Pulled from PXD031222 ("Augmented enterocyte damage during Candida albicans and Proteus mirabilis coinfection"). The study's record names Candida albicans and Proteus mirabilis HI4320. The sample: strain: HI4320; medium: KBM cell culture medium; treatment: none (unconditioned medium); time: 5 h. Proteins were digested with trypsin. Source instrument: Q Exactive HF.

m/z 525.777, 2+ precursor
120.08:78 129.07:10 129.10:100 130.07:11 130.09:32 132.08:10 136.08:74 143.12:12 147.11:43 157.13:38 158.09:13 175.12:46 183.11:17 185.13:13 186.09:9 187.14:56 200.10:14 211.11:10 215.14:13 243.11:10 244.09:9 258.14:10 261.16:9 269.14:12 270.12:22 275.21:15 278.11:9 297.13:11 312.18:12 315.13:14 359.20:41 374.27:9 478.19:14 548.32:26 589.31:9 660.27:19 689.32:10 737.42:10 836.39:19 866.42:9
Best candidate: LAYNEALEK
Estimated confidence: fairly high, 90%
Formula: C47H75N11O16 | Backbone bonds with an ion: 3 of 8 | Protein match: Deoxyguanosinetriphosphate triphosphohydrolase (dgt, B4EUF1) | Location: 450-458 | Taxon: Proteus mirabilis | Measured neutral mass: 1049.539 Da
Peak annotations: y1-H2O (129.10); y1-NH3 (130.09); imm. Y (136.08); y1 (147.11); a2 (157.13); b2 (185.13); y2-H2O (258.14); NEA internal (315.13); y5 (589.31); y7 (866.42)